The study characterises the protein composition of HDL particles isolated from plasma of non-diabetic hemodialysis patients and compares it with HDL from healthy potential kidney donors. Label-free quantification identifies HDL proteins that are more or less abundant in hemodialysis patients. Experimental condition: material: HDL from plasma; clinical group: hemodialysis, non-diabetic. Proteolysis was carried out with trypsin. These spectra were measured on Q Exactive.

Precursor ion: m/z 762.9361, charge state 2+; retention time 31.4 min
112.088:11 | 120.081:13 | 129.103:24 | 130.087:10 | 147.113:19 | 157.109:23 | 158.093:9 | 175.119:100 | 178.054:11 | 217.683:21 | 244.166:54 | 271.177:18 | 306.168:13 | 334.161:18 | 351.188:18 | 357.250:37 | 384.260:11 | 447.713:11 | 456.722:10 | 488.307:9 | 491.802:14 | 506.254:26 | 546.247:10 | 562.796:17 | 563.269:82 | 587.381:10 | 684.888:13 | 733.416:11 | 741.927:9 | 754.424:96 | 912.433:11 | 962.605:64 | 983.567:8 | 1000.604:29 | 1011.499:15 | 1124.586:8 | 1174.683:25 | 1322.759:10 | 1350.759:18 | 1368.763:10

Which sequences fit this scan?
RH[Carbamidomethyl]PDYSVVLLLR (90%)

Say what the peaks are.
m/z 175.119: y1+
m/z 962.605: y8+
m/z 1174.683: y10+
m/z 1368.763: y11+
m/z 684.888: y11++
m/z 351.188: b2+
m/z 563.269: b4+
m/z 912.433: b7+
m/z 456.722: b7++
m/z 1011.499: b8+
m/z 506.254: b8++
m/z 1124.586: b9+
m/z 562.796: b9++
m/z 1350.759: b11+
m/z 157.109: y1-H2O+
m/z 158.093: y1-NH3+
m/z 271.177: y2-NH3+
m/z 384.260: y3-NH3+
m/z 334.161: b2-NH3+
m/z 546.247: b4-NH3+
m/z 447.713: b7-H2O++
m/z 1322.759: a11+
m/z 754.424: parent-NH3++
m/z 112.088: Imm-R-NH3

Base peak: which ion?
m/z 175.119 = y1+; the last residue (R), charge 1+.

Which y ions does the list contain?
y1, y8, y10 and y11.